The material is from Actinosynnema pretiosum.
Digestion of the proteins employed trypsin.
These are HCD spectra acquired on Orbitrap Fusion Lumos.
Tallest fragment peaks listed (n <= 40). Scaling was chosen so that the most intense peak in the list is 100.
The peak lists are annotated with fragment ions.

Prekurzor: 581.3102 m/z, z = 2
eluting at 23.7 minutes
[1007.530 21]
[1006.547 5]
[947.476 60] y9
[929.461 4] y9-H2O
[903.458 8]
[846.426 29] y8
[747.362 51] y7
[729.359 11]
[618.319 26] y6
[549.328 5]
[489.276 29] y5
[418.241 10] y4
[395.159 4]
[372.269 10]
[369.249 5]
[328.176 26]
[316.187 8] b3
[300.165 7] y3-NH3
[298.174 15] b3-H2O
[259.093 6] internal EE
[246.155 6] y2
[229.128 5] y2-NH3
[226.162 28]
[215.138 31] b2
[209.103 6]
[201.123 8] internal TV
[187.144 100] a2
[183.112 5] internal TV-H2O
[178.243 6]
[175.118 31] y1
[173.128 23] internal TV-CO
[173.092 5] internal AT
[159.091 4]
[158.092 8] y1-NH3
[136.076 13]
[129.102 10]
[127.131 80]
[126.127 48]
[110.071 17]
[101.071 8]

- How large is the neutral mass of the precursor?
  M = (m/z − 1.00728) × 2 = 1160.606 Da.

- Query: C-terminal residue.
  R (arginine).

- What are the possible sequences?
  TLTVEEATAAR (0.99)